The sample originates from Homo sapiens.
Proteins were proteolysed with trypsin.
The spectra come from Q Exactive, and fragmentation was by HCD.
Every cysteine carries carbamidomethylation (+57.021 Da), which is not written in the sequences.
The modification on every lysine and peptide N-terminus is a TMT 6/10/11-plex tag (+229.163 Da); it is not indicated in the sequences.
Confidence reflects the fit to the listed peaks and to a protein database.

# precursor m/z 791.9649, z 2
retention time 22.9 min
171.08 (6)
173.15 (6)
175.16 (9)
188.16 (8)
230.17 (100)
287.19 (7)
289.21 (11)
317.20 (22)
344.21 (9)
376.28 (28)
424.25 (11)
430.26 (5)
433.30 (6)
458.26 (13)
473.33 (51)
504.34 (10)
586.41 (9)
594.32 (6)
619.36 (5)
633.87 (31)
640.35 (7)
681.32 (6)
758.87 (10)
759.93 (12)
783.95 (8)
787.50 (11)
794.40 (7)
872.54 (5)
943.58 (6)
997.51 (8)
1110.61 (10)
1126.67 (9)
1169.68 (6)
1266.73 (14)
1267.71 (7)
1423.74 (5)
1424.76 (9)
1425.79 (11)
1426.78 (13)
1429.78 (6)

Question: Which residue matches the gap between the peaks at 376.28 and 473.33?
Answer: The gap comes to 97.05. The residue that fits is proline (P), residue mass 97.05.

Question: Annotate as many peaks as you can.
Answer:
230.17,whole tag
289.21,a1
317.20,b1
376.28,y1
473.33,y2
586.41,y3
633.87,y10++
640.35,b4
872.54,y6
943.58,y7
997.51,b8
1110.61,b9
1169.68,y9
1266.73,y10

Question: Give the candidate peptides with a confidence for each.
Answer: SPPEAGTQLPK
Match confidence: almost certain, 99%